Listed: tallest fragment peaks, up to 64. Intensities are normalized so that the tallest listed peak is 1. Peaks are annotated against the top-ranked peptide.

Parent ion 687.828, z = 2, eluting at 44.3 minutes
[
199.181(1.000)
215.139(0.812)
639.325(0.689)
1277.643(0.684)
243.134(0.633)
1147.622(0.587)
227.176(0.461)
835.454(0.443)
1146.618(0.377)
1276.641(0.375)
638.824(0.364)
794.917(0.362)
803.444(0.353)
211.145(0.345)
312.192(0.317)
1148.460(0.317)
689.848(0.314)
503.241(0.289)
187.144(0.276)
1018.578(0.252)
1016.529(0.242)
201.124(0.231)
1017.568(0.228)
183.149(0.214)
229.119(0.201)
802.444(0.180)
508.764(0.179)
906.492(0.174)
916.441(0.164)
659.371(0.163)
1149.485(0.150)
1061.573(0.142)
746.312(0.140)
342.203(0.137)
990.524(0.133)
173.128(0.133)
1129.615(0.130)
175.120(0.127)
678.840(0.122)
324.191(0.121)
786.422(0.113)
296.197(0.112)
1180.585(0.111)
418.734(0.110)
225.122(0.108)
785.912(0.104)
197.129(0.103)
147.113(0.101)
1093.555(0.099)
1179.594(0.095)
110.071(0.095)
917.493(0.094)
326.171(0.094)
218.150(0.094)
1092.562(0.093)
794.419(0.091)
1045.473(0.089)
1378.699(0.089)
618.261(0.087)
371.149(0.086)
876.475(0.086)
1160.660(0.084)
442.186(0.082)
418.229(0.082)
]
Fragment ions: {"y1 +R": 175.120, "y4 +PQC": 503.241, "y5 +D": 618.261, "y6 +Q": 746.312, "y8 +GL": 916.441, "y9 +E": 1045.473, "y10 +C": 1148.460, "b2 +LL": 227.176, "a2": 199.181}
Rank 1: LLCEGLQDPQCR
Match probability: 0.85
Runners-up: none of these [0.15]
Modified residues: none; Calculated monoisotopic mass: 1373.6432 Da; Bond coverage: 7 of 11; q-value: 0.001; Source protein: Ribonuclease inhibitor (Rnh1, Q91VI7); Residues: 127-138; Observed mass: 1373.641 Da

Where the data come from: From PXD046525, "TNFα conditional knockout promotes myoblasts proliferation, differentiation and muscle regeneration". The sample originates from Mus musculus. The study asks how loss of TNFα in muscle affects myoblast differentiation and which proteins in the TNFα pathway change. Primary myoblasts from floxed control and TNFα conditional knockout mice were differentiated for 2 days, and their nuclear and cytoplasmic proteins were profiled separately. Recorded for this sample: material: primary myoblasts; genotype: floxed control (Tnf flox); time: 2 days differentiation; extract: cytoplasmic protein fraction. Protein digestion was performed with trypsin. The instrument in this experiment was Orbitrap Exploris 480; ions were fragmented by HCD.